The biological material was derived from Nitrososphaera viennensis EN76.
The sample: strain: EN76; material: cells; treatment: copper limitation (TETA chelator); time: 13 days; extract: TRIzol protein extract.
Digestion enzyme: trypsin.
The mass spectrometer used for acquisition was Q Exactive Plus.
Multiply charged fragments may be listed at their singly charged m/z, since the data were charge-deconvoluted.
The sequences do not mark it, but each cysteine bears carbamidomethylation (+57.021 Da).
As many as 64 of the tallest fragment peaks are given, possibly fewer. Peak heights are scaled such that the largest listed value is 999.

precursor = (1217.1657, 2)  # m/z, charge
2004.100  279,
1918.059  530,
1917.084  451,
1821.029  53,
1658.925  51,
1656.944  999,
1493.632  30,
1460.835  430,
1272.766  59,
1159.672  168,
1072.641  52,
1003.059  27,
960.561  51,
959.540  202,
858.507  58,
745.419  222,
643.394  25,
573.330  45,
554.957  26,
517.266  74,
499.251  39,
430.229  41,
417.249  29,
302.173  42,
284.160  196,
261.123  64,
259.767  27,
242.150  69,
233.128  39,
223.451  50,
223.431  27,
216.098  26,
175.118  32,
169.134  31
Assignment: STIQSPYPVSTLSLTIATGVLER [firm, 99%]
Mods: none; Calculated mass: 2432.3163 Da; Mass error: +0.2 ppm; Cleavages seen: 14 of 22; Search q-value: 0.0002; Observed mass: 2432.317 Da; Order taken from the database: S1-I3, P6-Y7, P8-V9, S10-T11, A17-T18, G19-V20, L21-E22
Peaks accounted for:
2004.100  279 <y19>,
1918.059  530 <?>,
1917.084  451 <y18>,
1821.029  53 <?>,
1658.925  51 <?>,
1656.944  999 <y16>,
1493.632  30 <?>,
1460.835  430 <y14>,
1272.766  59 <y12>,
1159.672  168 <y11>,
1072.641  52 <y10>,
1003.059  27 <?>,
960.561  51 <?>,
959.540  202 <y9>,
858.507  58 <y8>,
745.419  222 <y7>,
643.394  25 <?>,
573.330  45 <y5>,
554.957  26 <?>,
517.266  74 <b5>,
499.251  39 <b5-H2O>,
430.229  41 <b4>,
417.249  29 <y3>,
302.173  42 <b3>,
284.160  196 <b3-H2O>,
261.123  64 <internal PY>,
259.767  27 <?>,
242.150  69 <internal IQ>,
233.128  39 <internal PY-CO>,
223.451  50 <?>,
223.431  27 <?>,
216.098  26 <internal QS>,
175.118  32 <y1>,
169.134  31 <?>